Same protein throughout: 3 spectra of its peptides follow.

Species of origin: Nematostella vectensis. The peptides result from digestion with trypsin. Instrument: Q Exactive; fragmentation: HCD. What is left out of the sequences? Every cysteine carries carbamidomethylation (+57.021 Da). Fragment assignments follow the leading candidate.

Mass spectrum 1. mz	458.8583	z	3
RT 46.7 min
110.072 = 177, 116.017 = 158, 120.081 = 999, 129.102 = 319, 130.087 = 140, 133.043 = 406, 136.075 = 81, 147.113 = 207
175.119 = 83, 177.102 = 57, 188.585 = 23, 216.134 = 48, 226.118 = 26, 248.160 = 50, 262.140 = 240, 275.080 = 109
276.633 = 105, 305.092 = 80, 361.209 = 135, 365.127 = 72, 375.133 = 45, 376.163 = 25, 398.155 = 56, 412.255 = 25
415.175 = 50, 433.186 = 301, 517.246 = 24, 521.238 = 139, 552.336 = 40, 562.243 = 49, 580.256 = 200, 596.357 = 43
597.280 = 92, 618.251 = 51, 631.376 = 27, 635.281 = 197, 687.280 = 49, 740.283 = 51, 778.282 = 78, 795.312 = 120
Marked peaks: 147.113 y1 +K, 262.140 y2 +D, 361.209 y3 +V, 521.238 y4 +C, 635.281 y5 +N, 795.312 y6 +C, 398.155 y6^2, 216.134 b2 +KS, 376.163 b3 +C, 188.585 b3^2, 433.186 b4 +G, 580.256 b5 +F, 740.283 b6 +C, 129.102 y1-H2O, 130.087 y1-NH3, 618.251 y5-NH3, 778.282 y6-NH3, 415.175 b4-H2O, 562.243 b5-H2O, 275.080 CN internal, 305.092 SCG internal, 365.127 CGF internal, 375.133 CVD internal, 120.081 imm. F, 133.043 imm. C(cam)
Rank 1: KSCGFCNCVDK
Certainty: high

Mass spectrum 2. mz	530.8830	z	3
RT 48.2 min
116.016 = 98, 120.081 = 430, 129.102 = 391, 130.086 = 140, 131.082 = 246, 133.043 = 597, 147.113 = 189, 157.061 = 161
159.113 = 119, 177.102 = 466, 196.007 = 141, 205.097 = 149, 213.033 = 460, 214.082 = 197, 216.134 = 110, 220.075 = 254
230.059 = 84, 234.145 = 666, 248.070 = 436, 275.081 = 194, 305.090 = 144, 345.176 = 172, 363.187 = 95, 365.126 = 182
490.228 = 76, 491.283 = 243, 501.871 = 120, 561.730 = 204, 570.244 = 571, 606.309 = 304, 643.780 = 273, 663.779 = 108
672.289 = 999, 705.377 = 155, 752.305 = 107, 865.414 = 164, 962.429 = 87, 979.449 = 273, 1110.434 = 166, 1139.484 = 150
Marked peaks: 147.113 y1 +K, 234.145 y2 +S, 363.187 y3 +E, 491.283 y4 +K, 606.309 y5 +D, 705.377 y6 +V, 865.414 y7 +C, 979.449 y8 +N, 490.228 y8^2, 1139.484 y9 +C, 570.244 y9^2, 643.780 y10^2 +F, 672.289 y11^2 +G, 752.305 y12^2 +C, 501.871 y12^3, 248.070 b2 +SC, 305.090 b3 +G, 129.102 y1-H2O, 130.086 y1-NH3, 216.134 y2-H2O, 345.176 y3-H2O, 962.429 y8-NH3, 561.730 y9-NH3^2, 663.779 y11-NH3^2, 230.059 b2-H2O, 220.075 a2, 177.102 GF-CO internal, 205.097 GF internal, 275.081 CN internal, 365.126 CGF internal, 120.081 imm. F, 133.043 imm. C(cam)
Rank 1: SCGFCNCVDKESK
Certainty: high

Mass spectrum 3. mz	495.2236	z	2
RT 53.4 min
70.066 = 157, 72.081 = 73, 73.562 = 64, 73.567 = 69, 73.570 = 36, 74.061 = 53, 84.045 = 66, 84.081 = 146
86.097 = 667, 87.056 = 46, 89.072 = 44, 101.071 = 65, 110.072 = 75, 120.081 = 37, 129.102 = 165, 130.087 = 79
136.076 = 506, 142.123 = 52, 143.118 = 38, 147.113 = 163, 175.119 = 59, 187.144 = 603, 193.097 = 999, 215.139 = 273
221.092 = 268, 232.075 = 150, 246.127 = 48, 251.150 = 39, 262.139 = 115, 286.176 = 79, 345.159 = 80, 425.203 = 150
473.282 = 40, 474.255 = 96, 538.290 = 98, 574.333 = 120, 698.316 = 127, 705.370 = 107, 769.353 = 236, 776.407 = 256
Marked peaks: 147.113 y1 +K, 262.139 y2 +D, 425.203 y3 +Y, 538.290 y4 +I, 698.316 y5 +C, 769.353 y6 +A, 221.092 b2 +GY, 129.102 y1-H2O, 130.087 y1-NH3, 193.097 a2, 232.075 AC internal, 345.159 ACI internal, 84.081 imm. K-NH3, 86.097 imm. L/I, 136.076 imm. Y
Rank 1: GYACIYDK
Certainty: high

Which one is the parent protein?
ShKT domain-containing protein (NEMVEDRAFT_v1g238243, A7RH73).

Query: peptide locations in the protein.
KSCGFCNCVDK (59-69), SCGFCNCVDKESK (60-72), GYACIYDK (81-88).

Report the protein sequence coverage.
A total of 22 of 107 residues (21%).